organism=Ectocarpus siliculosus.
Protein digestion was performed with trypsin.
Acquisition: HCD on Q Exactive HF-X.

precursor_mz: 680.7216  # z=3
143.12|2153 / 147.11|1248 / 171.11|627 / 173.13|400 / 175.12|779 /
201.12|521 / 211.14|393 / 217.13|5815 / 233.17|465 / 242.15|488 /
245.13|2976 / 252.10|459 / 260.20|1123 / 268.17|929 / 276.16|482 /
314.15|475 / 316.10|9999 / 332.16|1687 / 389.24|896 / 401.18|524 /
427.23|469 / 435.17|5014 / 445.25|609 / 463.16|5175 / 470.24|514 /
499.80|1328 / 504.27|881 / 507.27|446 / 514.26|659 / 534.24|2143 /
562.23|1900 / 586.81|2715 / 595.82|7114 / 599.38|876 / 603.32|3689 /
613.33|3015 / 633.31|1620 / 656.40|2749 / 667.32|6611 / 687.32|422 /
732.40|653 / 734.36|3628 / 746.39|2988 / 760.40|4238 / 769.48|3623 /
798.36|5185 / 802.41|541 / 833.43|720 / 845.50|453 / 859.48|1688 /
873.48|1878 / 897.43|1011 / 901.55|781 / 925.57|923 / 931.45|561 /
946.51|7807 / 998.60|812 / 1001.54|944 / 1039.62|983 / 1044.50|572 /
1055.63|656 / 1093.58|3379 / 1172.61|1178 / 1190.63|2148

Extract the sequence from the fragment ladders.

Precursor m/z 680.7216 at 3+ works out to 2039.143 Da neutral mass.

y series read C-terminus first; origin at water plus a proton (19.018):
y1 147.11: +128.09 = K
y3 389.24: +242.13 = possibly E + L/I, or K + N (order not shown)
y5 599.38: +210.14 = possibly L/I + P (order not shown)
y6 656.40: +57.02 = G
y7 769.48: +113.08 = L/I
y? 925.57: +156.09 = possibly R, or G + V (order not shown)
y? 1039.62: +114.05 = N
The whole peptide (MH+) lies 1000.53 above the last y ion, matching unidentified residues

The b ladder begins at 1.007 (a proton) and is read from the N-terminus:
b? 401.18: +400.17 = unidentified residues
b? 514.26: +113.08 = L/I
b? 613.33: +99.07 = V
b? 760.40: +147.07 = F
b? 873.48: +113.08 = L/I
b? 1001.54: +128.06 = Q
b? 1172.61: +171.07 = possibly G + N (order not shown)

Across the two ladders, b 1172.61 to the complement of y 925.57: 57.02 = G
Across the two ladders, b 1172.61 to the complement of y 769.48: 99.07 = V

From these steps alone: (400.17 Da)LVFLQNGVLG(210.14 Da)(242.13 Da)K. L is written for L/I.

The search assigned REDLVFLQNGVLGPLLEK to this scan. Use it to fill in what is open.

RED accounts for the 400.17 gap (calc. 400.171).
PL accounts for the 210.14 gap (calc. 210.137).
LE accounts for the 242.13 gap (calc. 242.127).
Total: 2039.142 Da calculated, 2039.143 Da from the precursor.

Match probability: 0.99
Annotation: y(1) 147.11; y(3) 389.24; y(5) 599.38; y(6) 656.40; y(7) 769.48; y(9) 925.57; y(10) 1039.62; b(3) 401.18; b(4) 514.26; b(5) 613.33; b(6) 760.40; b(7) 873.48; b(8) 1001.54; b(10) 1172.61; b(10)++ 586.81; a(6) 732.40
Further peaks fit a co-eluting peptide: GLPFSLLEDEIK, charge 2, m/z 680.87; its peaks: b(2) 171.11; y(2) 260.20; b(3) 268.17; y(4) 504.27; y(5) 633.31; y(6) 746.39; y(7) 859.48; y(8) 946.51; y(9) 1093.58; y(10) 1190.63